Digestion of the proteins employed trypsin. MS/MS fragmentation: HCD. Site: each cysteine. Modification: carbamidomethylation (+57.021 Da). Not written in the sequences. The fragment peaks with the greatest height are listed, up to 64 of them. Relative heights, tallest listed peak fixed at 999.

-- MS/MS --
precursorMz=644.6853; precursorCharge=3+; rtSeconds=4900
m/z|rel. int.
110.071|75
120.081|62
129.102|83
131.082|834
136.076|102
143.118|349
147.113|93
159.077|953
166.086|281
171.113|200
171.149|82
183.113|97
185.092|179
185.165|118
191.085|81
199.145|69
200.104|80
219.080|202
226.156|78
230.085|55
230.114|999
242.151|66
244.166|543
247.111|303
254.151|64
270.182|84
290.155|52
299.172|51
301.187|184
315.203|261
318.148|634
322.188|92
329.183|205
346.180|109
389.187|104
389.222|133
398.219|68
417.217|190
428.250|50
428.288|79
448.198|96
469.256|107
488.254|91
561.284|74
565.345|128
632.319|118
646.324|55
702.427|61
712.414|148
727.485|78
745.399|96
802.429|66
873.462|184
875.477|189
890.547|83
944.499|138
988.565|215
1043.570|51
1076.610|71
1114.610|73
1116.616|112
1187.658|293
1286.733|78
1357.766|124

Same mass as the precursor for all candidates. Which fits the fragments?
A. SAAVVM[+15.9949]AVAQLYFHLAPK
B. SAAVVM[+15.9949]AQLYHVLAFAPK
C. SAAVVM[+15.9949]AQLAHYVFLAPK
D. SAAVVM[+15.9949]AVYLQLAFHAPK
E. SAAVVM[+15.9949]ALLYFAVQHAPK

Which one? A, SAAVVM[+15.9949]AVAQLYFHLAPK.

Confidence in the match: very high
Peak annotations: immonium H = 110.07, immonium F = 120.08, y1-H2O = 129.10, a2 = 131.08, immonium Y = 136.08, internal-AV-CO = 143.12, y1 = 147.11, b2 = 159.08, internal-AV = 171.11, internal-VV-CO = 171.15, internal-M[+15.9949]A-CO = 191.09, internal-VV = 199.15, internal-AQ = 200.10, internal-M[+15.9949]A = 219.08, y2-H2O = 226.16, b3 = 230.11, internal-QL = 242.15, y2 = 244.17, internal-VM[+15.9949] = 247.11, internal-AVV = 270.18, internal-VAQ = 299.17, a4 = 301.19, y3 = 315.20, internal-VM[+15.9949]A = 318.15, internal-HLA = 322.19, b4 = 329.18, internal-VVM[+15.9949] = 346.18, internal-M[+15.9949]AVA = 389.19, internal-FHL = 398.22, internal-AVVM[+15.9949] = 417.22, b5 = 428.25, y4 = 428.29, internal-YFH = 448.20, internal-FHLA = 469.26, internal-LYFH = 561.28, y5 = 565.35, b7 = 646.32, y6 = 712.41, b8 = 745.40, y7 = 875.48, y8 = 988.57, y9 = 1116.62, y10 = 1187.66, y11 = 1286.73, y12 = 1357.77